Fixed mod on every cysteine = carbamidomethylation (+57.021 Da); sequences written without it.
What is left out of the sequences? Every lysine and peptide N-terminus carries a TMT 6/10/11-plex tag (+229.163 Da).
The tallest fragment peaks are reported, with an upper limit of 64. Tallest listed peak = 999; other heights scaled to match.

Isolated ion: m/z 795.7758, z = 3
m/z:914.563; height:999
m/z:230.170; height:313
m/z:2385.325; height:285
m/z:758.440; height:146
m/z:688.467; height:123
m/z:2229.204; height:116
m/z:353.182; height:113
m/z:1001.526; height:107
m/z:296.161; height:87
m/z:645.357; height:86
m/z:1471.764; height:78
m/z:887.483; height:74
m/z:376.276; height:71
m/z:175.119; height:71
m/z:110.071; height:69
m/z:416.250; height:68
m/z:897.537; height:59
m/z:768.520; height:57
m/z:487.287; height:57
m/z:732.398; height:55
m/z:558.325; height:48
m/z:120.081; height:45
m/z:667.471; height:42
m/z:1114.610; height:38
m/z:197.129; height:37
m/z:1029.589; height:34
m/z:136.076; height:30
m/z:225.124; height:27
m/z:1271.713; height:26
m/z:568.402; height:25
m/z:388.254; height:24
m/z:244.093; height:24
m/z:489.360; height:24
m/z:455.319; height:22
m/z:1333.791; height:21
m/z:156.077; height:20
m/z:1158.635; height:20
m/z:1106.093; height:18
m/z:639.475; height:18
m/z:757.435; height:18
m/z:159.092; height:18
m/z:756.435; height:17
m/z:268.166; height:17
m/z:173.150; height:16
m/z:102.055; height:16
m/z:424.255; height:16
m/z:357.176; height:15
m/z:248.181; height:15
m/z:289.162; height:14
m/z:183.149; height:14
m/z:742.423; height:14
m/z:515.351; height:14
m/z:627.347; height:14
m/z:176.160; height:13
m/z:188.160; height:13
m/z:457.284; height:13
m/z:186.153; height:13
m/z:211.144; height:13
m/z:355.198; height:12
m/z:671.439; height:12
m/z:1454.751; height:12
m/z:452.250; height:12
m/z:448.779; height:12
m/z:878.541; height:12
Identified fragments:
y1 +R 175.119
y4 +GVK 688.467
y6 +PE 914.563
y7 +D 1029.589
y8 +E 1158.635
y9 +L 1271.713
b1 +W 416.250
b2 +A 487.287
b3 +A 558.325
b4 +S 645.357
b5 +L 758.440
b6 +E 887.483
b7 +N 1001.526
b8 +L 1114.610
b11 +LED 1471.764
y2-NH3 515.351
y4-NH3 671.439
y6-NH3 897.537
y6-H2O^2 448.779
b4-H2O 627.347
a1 388.254
parent 2385.325
int(EN) 244.093
int(LEN) 357.176
E immonium 102.055
W immonium 159.092
intact tag 230.170
Top hit: WAASLENLLEDPEGVKR 99%
Mods: only the fixed ones | Precursor error: -2.1 ppm | Matched intensity: 71% | Bonds covered: 13 of 16 | Protein's organism: Homo sapiens | Stretches of unproven order: P12-E13, G14-K16

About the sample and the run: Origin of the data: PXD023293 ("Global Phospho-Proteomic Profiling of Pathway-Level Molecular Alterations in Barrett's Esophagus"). Sample species: Homo sapiens. Sample details: material: esophageal biopsy; multiplexed: Barrett's esophagus, paired adjacent normal and non-Barrett's control biopsies. Protease: trypsin. Measured on Q Exactive HF-X. The peak lists were processed by MaxQuant, which moves fragments of known charge to their 1+ m/z.